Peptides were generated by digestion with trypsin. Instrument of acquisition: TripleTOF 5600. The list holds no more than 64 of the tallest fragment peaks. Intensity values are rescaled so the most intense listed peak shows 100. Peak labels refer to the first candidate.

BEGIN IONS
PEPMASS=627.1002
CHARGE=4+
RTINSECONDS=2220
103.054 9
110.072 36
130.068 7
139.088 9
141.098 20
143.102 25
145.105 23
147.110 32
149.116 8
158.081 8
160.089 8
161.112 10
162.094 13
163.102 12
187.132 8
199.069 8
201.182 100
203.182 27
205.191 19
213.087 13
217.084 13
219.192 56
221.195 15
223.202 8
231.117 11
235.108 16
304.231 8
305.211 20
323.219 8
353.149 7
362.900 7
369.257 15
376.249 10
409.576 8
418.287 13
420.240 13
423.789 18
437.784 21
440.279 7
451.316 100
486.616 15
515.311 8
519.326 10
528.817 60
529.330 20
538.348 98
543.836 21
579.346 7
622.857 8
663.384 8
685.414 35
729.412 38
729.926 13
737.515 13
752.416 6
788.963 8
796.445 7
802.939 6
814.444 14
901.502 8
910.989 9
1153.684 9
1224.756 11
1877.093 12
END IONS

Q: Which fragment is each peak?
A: 451.316 = y1 +K[iTRAQ8plex], 538.348 = y2 +S, 685.414 = y3 +F, 814.444 = y4 +E, 901.502 = y5 +S, 737.515 = b1 +[iTRAQ8plex]-K[iTRAQ8plex], 369.257 = b1(2+), 437.784 = b2(2+) +H, 543.836 = b4(2+) +PD, 579.346 = b5(2+) +A, 622.857 = b6(2+) +S, 729.412 = b8(2+) +VN, 486.616 = b8(3+), 802.939 = b9(2+) +F, 910.989 = b11(2+) +SE, 796.445 = y4-H2O, 663.384 = b7-H2O(2+), 110.072 = Imm-H, 305.211 = intact tag

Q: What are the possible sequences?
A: [iTRAQ8plex]-K[iTRAQ8plex]HPDASVNFSEFSK[iTRAQ8plex] 0.99

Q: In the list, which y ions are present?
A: y1, y2, y3, y4 and y5.

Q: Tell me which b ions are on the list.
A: b1, b2, b4, b5, b6, b8, b9 and b11.